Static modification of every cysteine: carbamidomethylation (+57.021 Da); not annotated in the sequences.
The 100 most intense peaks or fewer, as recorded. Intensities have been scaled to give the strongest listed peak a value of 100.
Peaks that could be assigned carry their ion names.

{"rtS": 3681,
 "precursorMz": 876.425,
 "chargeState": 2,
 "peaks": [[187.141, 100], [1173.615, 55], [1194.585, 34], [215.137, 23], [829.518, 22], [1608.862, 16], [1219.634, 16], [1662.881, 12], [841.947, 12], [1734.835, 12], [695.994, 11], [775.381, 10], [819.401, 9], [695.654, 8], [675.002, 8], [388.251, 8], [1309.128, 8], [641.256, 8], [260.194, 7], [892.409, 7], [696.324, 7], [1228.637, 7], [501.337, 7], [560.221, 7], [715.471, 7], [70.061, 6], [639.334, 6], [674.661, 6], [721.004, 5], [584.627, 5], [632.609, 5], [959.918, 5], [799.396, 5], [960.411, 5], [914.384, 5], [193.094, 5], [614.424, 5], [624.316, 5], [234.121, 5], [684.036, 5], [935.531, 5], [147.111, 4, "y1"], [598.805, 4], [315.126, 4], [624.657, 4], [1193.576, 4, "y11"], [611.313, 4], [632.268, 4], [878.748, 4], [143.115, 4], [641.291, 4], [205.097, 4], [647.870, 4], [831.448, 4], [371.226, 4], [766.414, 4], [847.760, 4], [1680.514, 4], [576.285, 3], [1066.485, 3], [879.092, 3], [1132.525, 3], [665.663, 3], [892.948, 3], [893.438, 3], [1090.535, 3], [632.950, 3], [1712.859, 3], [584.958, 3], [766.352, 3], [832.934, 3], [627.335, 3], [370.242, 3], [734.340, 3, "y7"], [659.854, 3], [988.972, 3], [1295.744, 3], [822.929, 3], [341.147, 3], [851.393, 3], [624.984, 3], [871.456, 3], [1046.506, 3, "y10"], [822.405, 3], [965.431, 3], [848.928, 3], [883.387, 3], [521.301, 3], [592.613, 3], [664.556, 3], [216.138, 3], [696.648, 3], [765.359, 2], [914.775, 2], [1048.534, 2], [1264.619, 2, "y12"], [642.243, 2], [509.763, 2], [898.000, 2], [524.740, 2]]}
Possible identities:
#1 SLASEAFAQIGDTENAK - tentative

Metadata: Organism(s): Cuniculiplasma divulgatum. Recorded for this sample: strain: S5 (JCM 30642T); material: cells; medium: modified DSMZ medium 88. Digestion of the proteins employed trypsin.